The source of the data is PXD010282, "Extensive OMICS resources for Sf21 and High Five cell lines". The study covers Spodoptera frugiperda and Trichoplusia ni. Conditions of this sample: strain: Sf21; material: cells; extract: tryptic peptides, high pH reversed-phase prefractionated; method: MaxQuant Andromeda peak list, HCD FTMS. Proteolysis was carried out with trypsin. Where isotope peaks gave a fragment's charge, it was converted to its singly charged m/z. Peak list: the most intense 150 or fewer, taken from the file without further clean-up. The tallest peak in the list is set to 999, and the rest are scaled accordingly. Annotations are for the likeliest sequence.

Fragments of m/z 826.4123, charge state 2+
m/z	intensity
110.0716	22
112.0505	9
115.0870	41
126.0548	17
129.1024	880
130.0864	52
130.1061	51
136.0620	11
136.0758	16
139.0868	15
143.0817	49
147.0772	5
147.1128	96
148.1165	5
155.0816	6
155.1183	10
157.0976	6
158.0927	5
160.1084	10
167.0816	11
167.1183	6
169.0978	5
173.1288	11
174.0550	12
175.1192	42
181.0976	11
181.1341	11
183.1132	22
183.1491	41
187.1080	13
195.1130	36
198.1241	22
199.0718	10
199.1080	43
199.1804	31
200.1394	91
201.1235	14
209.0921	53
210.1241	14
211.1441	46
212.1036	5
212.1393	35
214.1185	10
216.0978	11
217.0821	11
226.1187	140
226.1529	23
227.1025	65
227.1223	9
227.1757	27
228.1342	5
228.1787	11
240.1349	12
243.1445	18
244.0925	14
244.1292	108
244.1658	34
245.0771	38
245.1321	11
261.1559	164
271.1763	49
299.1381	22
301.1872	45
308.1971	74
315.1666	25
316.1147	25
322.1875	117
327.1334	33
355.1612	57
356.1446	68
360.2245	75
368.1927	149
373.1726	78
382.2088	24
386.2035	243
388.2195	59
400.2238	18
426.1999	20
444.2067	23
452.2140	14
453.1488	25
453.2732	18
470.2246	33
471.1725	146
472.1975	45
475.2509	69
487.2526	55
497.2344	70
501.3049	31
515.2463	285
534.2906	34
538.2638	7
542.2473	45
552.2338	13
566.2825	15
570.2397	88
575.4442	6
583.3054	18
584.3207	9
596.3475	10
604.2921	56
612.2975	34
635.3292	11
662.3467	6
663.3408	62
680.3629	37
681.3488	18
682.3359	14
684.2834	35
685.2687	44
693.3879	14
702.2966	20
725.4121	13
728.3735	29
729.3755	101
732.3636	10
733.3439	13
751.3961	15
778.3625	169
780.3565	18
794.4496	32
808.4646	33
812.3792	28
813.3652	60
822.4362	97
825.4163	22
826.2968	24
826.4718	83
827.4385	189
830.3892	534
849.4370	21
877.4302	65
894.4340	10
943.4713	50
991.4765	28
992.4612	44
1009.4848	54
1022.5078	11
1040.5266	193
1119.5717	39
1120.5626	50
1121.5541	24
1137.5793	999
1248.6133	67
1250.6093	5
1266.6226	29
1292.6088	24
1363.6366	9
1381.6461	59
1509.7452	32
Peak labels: y1 +K (147.1128); y2 +N (261.1559); y3 +V (360.2245); y4 +D (475.2509); y5 +E (604.2921); y6 +E (733.3439); y7 +P (830.3892); y8 +L (943.4713); y9 +P (1040.5266); y10 +P (1137.5793); y11 +E (1266.6226); y12 +D (1381.6461); y13 +K (1509.7452); b2 +AA (143.0817); b3 +K (271.1763); b4 +D (386.2035); b5 +E (515.2463); b6 +P (612.2975); b8 +PL (822.4362); b12 (1292.6088); y1-H2O (129.1024); y1-NH3 (130.0864); y2-H2O (243.1445); y2-NH3 (244.1292); y7-H2O (812.3792); y7-NH3 (813.3652); y9-H2O (1022.5078); y10-H2O (1119.5717); y10-NH3 (1120.5626); y11-H2O (1248.6133); y12-H2O (1363.6366); b4-H2O (368.1927); b5-H2O (497.2344); a2 (115.0870); a5 (487.2526); PP-CO internal (167.1183); PL-CO internal (183.1491); PP internal (195.1130); EP-CO internal (199.1080); AK internal (200.1394); EP-H2O internal (209.0921); PL internal (211.1441); VN internal (214.1185); DE-CO internal (217.0821); EP internal (227.1025); DE internal (245.0771); PPL internal (308.1971); AKD internal (315.1666); KDE-H2O internal (355.1612); PEE internal (356.1446); KDE internal (373.1726); AKDE internal (444.2067); KDEP internal (470.2246); PEED internal (471.1725); PPLPE internal (534.2906); PLPEE internal (566.2825); PEEDV internal (570.2397); PEEDVN internal (684.2834); y1-H2O isotope (130.1061); y1 isotope (148.1165); y2-NH3 isotope (245.1321)
Peptide: AAKDEPPLPEEDVNK
Match probability: 0.99
Other candidates: none found
Formula: C71H114N18O27
Theoretical neutral mass: 1650.8101 Da
Backbone bonds with an ion: 13 of 14
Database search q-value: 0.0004
Observed mass: 1650.810 Da
Order not fixed by the main ion series: none